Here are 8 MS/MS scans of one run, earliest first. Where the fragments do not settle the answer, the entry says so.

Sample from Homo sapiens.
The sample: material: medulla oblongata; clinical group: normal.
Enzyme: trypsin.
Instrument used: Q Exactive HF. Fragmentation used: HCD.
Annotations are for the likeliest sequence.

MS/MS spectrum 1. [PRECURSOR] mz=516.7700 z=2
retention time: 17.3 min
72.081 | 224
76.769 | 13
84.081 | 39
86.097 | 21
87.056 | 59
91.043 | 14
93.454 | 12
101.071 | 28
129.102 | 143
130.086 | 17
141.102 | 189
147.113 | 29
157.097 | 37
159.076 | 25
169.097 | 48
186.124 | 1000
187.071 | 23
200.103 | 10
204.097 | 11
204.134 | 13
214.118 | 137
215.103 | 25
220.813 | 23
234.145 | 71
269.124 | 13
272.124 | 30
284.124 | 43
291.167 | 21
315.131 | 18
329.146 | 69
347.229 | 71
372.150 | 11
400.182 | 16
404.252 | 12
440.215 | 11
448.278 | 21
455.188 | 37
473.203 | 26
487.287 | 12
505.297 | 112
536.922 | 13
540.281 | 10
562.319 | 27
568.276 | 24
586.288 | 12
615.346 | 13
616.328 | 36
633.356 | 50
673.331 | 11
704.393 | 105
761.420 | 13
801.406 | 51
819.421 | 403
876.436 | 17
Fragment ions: 147.11 = y1 +K, 234.15 = y2 +S, 347.23 = y3 +L, 448.28 = y4 +T, 505.30 = y5 +G, 633.36 = y6 +Q, 704.39 = y7 +A, 819.42 = y8 +D, 214.12 = b2 +(cam)-GV, 329.15 = b3 +D, 400.18 = b4 +A, 129.10 = y1-H2O, 130.09 = y1-NH3, 487.29 = y5-H2O, 615.35 = y6-H2O, 616.33 = y6-NH3, 801.41 = y8-H2O, 87.06 = a1, 186.12 = a2, 159.08 = internal GT, 187.07 = internal DA, 200.10 = internal AQ, 215.10 = internal VD, 315.13 = internal DAQ, 372.15 = internal DAQG, 72.08 = immonium V, 84.08 = immonium K-NH3, 86.10 = immonium L/I, 101.07 = immonium Q
Call: (cam)-GVDAQGTLSK - possible, 60%

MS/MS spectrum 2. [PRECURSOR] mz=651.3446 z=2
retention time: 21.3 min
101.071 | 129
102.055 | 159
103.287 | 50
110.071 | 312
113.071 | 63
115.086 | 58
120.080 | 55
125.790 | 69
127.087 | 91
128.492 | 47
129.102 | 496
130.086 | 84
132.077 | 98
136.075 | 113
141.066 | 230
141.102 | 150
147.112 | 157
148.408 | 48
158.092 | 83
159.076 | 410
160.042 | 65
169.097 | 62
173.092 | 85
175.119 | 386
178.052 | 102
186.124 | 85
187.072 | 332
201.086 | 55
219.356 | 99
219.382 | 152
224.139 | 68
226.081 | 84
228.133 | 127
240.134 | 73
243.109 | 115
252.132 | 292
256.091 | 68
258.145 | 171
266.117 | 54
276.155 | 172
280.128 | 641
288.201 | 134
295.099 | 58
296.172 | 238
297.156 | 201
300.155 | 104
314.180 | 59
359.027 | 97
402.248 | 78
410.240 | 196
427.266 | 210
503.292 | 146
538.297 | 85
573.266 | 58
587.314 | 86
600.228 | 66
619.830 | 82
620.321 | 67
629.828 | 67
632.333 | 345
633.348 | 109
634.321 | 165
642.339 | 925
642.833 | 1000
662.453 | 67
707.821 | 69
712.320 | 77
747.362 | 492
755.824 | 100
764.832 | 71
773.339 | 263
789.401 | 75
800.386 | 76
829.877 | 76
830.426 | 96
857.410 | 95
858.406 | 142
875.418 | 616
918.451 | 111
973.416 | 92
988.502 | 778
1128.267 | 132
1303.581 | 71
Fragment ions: 175.12 = y1 +R, 288.20 = y2 +L, 402.25 = y3 +N, 503.29 = y4 +T, 632.33 = y5 +E, 747.36 = y6 +D, 875.42 = y7 +Q, 988.50 = y8 +L, 587.31 = y9 2+ +K(cam), 314.18 = b2 +QK(cam), 427.27 = b3 +L, 158.09 = y1-NH3, 857.41 = y7-H2O, 296.17 = b2-H2O, 297.16 = b2-NH3, 410.24 = b3-NH3, 538.30 = b4-NH3, 101.07 = a1, 642.34 = precursor-H2O 2+, 642.83 = precursor-NH3 2+, 228.13 = internal NL, 102.06 = immonium E
Call: QK(cam)LQDETNLR - possible, 50%; else (cam)-QKLQDETNLR - unlikely, 35%

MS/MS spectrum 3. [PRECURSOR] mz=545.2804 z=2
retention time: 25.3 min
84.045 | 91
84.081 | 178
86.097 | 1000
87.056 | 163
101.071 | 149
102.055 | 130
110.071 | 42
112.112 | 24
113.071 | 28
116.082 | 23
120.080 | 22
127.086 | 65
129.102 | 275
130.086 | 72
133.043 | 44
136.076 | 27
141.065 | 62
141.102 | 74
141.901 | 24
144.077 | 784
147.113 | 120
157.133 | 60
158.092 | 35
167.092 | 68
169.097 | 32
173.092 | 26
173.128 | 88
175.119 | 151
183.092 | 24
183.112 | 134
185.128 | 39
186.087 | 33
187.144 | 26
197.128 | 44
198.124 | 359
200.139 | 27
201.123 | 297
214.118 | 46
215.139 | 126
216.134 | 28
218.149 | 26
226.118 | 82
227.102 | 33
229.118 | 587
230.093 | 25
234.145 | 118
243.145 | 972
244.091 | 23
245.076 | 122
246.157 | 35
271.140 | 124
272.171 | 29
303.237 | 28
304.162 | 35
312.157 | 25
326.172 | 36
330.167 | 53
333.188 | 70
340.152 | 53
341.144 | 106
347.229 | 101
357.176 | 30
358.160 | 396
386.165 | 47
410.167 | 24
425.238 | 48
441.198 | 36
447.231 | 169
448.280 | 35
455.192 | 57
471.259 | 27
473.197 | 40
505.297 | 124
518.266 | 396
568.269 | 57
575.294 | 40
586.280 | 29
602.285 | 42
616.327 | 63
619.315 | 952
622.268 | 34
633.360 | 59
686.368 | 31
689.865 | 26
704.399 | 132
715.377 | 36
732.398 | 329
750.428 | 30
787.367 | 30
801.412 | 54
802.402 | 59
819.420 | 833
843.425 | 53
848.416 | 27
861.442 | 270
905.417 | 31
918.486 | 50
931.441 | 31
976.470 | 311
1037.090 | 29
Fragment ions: 175.12 = y1 +R, 246.16 = y2 +A, 333.19 = y3 +S, 447.23 = y4 +N, 518.27 = y5 +A, 619.32 = y6 +T, 732.40 = y7 +L, 861.44 = y8 +Q(deam), 976.47 = y9 +D, 229.12 = b2 +LD, 358.16 = b3 +Q(deam), 158.09 = y1-NH3, 602.29 = y6-NH3, 715.38 = y7-NH3, 843.43 = y8-H2O, 340.15 = b3-H2O, 201.12 = a2, 330.17 = a3, 173.09 = internal TA, 186.09 = internal AN, 187.14 = internal LT-CO, 197.13 = internal LT-H2O, 215.14 = internal LT, 245.08 = internal DQ(deam), 86.10 = immonium L/I, 87.06 = immonium N
Call: LDQ(deam)LTANSAR - confident, 99%
Mods: deamidation on Q3
Molecular formula: C44H76N14O18
Intensity explained: 45%

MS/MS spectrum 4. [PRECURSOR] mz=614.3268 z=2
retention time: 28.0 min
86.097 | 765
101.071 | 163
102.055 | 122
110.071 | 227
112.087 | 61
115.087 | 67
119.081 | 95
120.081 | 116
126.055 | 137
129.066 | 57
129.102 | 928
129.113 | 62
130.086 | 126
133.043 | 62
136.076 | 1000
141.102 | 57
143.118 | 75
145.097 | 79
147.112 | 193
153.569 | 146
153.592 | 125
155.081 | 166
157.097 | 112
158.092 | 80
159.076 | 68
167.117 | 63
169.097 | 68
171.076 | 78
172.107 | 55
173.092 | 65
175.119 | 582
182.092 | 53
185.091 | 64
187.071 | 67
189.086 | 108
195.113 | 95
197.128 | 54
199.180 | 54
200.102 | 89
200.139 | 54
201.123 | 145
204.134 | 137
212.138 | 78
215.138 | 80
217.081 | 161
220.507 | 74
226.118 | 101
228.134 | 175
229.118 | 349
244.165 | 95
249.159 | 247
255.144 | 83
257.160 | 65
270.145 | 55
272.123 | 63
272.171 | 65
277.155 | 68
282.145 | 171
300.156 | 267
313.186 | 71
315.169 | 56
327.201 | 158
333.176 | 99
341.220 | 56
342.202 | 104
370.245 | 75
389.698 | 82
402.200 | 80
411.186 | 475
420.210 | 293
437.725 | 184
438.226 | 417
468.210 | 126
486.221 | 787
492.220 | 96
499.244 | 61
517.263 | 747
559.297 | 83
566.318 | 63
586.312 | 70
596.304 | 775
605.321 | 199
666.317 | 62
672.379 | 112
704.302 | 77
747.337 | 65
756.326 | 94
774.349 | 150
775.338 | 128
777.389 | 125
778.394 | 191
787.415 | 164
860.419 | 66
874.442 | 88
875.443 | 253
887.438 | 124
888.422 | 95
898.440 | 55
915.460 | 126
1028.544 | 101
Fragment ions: 175.12 = y1 +R, 559.30 = y4 +QQQ, 672.38 = y5 +L, 915.46 = y7 +QD, 1028.54 = y8 +L, 200.10 = b2 +QA, 313.19 = b3 +L, 158.09 = y1-NH3, 898.44 = y7-NH3, 182.09 = b2-H2O, 101.07 = a1, 172.11 = a2, 605.32 = precursor-H2O 2+, 86.10 = immonium L/I, 112.09 = immonium R-NH3, 129.11 = immonium R
Call: QALQDLQQQR - likely, 80%

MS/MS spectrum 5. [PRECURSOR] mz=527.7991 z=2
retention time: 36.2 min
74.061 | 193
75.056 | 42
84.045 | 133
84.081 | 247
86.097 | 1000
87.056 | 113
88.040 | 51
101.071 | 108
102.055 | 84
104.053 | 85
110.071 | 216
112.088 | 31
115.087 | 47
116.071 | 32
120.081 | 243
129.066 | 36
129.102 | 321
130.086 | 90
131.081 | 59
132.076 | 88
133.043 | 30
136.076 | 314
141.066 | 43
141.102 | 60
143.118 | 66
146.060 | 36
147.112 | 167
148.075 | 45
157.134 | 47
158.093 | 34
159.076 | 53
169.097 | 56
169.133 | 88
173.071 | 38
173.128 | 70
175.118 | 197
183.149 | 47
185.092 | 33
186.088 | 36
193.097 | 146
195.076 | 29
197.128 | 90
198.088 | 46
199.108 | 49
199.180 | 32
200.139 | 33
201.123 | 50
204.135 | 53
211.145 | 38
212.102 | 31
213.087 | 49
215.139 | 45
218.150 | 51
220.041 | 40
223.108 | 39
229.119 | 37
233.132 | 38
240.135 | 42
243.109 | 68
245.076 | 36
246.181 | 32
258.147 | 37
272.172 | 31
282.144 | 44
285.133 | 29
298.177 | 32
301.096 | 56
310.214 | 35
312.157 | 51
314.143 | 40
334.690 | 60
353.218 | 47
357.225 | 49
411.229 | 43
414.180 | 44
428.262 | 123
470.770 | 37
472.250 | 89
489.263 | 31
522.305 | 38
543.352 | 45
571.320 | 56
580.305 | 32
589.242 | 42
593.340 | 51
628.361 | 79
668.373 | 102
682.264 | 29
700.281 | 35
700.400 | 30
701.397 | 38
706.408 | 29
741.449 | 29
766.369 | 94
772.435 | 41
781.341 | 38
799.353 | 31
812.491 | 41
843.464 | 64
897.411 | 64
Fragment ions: 147.11 = y1 +K, 218.15 = y2 +A, 628.36 = y6, 741.45 = y7 +L, 812.49 = y8 +A, 470.77 = y9 2+ +Q, 243.11 = b2 +(cam)-GQ, 314.14 = b3 +A, 129.10 = y1-H2O, 130.09 = y1-NH3, 200.14 = y2-H2O, 201.12 = y2-NH3, 87.06 = a1, 312.16 = internal PDV, 84.05 = immonium Q-NH3, 84.08 = immonium K-NH3, 86.10 = immonium L/I, 88.04 = immonium D, 101.07 = immonium Q
Call: (cam)-GQALPDVVAK - likely, 75%

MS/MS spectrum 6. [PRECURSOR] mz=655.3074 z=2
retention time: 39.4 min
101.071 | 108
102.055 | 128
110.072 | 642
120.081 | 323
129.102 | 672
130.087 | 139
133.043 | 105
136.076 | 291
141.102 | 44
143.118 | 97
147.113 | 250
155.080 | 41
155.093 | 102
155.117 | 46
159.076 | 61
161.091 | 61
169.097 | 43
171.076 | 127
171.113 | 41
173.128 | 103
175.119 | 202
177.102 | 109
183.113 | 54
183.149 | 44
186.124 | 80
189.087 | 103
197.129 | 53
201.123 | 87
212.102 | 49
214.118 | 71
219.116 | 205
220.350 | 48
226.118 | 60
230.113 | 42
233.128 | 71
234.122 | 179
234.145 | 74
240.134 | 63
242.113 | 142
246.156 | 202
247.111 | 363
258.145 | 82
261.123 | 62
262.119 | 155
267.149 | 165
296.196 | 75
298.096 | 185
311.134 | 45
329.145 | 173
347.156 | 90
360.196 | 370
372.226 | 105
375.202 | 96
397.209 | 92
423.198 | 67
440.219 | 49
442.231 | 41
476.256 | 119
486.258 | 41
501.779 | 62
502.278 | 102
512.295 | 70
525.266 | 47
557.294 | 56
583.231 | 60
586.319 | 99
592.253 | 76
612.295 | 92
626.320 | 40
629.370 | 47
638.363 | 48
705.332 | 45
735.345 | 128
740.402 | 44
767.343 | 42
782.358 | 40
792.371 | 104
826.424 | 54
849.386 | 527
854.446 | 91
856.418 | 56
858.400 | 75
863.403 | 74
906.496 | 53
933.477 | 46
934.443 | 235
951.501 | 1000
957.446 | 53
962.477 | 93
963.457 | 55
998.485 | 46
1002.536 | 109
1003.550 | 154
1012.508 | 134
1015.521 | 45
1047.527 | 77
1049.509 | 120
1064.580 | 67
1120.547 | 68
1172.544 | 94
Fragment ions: 147.11 = y1 +K, 234.15 = y2 +S, 397.21 = y3 +Y, 525.27 = y4 +Q, 626.32 = y5 +T, 826.42 = y7 +SL, 1012.51 = y8 +W, 1172.54 = y9 +C(cam), 298.10 = b2 +HC(cam), 129.10 = y1-H2O, 130.09 = y1-NH3, 101.07 = immonium Q, 110.07 = immonium H, 133.04 = immonium C(cam), 136.08 = immonium Y
Call: HC(cam)WSLTQYSK - probable, 95%
Mods: carbamidomethylation on C2
Molecular formula: C58H84N16O17S
Intensity explained: 24%
Specificity: one end was not made by the enzyme

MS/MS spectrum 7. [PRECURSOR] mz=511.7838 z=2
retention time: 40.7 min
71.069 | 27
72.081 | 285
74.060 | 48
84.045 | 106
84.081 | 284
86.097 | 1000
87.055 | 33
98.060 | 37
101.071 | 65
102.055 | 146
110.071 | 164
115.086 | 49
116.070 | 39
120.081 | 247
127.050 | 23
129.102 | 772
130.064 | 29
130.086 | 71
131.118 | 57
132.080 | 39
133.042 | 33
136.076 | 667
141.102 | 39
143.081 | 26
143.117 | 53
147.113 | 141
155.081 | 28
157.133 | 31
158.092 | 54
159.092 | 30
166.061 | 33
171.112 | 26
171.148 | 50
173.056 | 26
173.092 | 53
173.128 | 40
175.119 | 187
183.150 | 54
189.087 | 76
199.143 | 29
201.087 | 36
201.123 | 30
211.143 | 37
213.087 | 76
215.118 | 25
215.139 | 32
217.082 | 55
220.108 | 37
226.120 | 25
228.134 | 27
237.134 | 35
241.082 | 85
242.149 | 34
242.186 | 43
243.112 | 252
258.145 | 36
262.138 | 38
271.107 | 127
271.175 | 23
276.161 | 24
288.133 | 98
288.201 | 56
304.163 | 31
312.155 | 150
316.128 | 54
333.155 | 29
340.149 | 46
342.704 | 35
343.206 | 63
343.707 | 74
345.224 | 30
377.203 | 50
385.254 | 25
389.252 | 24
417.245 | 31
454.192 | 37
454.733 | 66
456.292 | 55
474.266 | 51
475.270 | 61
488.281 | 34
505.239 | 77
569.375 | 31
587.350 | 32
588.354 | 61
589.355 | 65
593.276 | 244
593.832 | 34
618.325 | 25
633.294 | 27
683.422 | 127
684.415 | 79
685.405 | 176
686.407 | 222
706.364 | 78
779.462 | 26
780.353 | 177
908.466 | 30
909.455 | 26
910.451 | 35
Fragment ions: 147.11 = y1 +K, 262.14 = y2 +D, 505.24 = y4 +GW, 633.29 = y5 +Q, 908.47 = y7 +KF, 454.73 = y7 2+, 242.19 = b2 +LK, 389.25 = b3 +F, 129.10 = y1-H2O, 130.09 = y1-NH3, 333.16 = internal FQG, 84.05 = immonium Q-NH3, 84.08 = immonium K-NH3, 86.10 = immonium L/I, 101.07 = immonium Q, 120.08 = immonium F, 159.09 = immonium W
Call: LKFQGWDK with an M+1 precursor - likely, 70%

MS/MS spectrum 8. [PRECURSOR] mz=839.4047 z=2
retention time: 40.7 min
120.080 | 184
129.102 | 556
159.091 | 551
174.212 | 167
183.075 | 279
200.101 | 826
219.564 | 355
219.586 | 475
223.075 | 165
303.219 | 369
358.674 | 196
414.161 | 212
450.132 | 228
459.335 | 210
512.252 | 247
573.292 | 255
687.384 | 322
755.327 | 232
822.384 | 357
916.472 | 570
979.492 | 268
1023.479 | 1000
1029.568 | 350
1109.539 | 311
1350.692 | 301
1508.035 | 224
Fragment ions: 303.22 = y2 +RK, 1029.57 = y8, 129.10 = y1-H2O
Call: EC(cam)GDVSRAQEELRK with an M+1 precursor - possible, 60%